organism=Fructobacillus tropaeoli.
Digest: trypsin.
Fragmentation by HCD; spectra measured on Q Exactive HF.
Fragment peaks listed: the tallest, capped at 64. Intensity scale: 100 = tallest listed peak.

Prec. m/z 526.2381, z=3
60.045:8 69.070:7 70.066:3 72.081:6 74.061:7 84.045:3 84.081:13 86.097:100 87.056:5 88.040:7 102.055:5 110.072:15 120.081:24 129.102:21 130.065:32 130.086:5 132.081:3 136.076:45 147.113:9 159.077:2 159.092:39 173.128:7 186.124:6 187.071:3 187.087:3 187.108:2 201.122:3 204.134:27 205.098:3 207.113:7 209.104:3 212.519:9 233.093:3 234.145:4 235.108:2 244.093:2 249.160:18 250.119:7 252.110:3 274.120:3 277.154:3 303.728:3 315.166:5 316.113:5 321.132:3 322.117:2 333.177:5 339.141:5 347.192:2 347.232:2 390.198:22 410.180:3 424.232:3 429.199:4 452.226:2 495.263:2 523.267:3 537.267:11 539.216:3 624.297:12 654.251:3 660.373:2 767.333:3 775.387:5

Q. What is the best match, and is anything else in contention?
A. ISNHAEDWSFGEGK
Conf.: confident

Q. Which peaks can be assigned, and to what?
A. 147.113 = y(1), 74.061 = y(1) 2+, 204.134 = y(2), 333.177 = y(3), 390.198 = y(4), 537.267 = y(5), 624.297 = y(6), 201.122 = b(2), 315.166 = b(3), 452.226 = b(4), 523.267 = b(5), 767.333 = b(7), 129.102 = y(1)-H2O, 130.086 = y(1)-NH3, 186.124 = y(2)-H2O, 187.108 = y(2)-NH3, 187.087 = y(4)-NH3 2+, 173.128 = a(2), 424.232 = a(4), 159.077 = internal GE-CO, 187.071 = internal GE, 205.098 = internal FG, 207.113 = internal SF-CO, 209.104 = internal HA, 235.108 = internal SF, 244.093 = internal GEG, 252.110 = internal NH, 274.120 = internal WS, 316.113 = internal AED, 321.132 = internal SNH-H2O, 339.141 = internal SNH, 410.180 = internal SNHA, 60.045 = immonium S, 84.045 = immonium E-H2O, 84.081 = immonium K-NH3, 86.097 = immonium L/I, 87.056 = immonium N, 88.040 = immonium D, 102.055 = immonium E, 110.072 = immonium H, 120.081 = immonium F, 159.092 = immonium W